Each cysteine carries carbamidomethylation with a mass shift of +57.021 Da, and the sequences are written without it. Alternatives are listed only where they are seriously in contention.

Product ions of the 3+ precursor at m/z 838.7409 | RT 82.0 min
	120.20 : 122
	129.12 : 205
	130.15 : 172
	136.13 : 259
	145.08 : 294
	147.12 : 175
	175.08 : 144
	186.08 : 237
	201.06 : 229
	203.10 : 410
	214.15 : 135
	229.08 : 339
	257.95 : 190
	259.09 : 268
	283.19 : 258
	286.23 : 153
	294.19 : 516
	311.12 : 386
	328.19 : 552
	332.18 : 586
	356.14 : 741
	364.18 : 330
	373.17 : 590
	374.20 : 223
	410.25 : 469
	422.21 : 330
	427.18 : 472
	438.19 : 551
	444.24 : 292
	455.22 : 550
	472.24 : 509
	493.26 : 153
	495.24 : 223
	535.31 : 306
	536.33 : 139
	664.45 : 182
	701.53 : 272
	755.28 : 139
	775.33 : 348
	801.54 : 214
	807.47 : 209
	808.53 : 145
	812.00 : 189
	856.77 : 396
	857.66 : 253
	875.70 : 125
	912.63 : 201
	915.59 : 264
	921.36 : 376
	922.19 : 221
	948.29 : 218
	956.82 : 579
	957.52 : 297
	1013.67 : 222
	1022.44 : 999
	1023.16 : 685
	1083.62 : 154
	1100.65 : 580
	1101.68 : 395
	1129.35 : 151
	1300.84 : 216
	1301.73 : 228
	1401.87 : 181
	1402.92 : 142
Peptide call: SGNNVMAEYFTSLGKNHELQFK
Assignment confidence: confident
Alternatives: n/a
PTMs: none
Theoretical neutral mass: 2513.2009 Da
Precursor error: -0.0 ppm
Backbone bonds with an ion: 17 of 21
Organism: Fusarium oxysporum
Fragment matches:
y17^2 1022.44
b4-17 356.14
b4 373.17
y9 1100.65
y16^2 956.82
b5-17 455.22
y2 294.19
b5 472.24
y14^2 856.77
y9 M+1 1101.68
y15^2 921.36
y13^2 or a8 775.33
y3 422.21
y4 535.31
b2 145.08
a5 444.24
y12^2 701.53
b3 259.09
y7 915.59
imm(Y) 136.13
y11 1300.84
y6 801.54
y1-18 129.12
y5 664.45
y12 1401.87
y1 147.12
y9-17 1083.62
y12 M+1 1402.92
y4 M+1 536.33
imm(F) 120.20

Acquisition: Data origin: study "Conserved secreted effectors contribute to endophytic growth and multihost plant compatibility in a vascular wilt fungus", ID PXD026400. Species: Fusarium oxysporum f. sp. lycopersici 4287. Proteolysis was carried out with trypsin. The instrument used was LTQ Orbitrap Elite. Expect fragment mass errors of up to 0.5 m/z.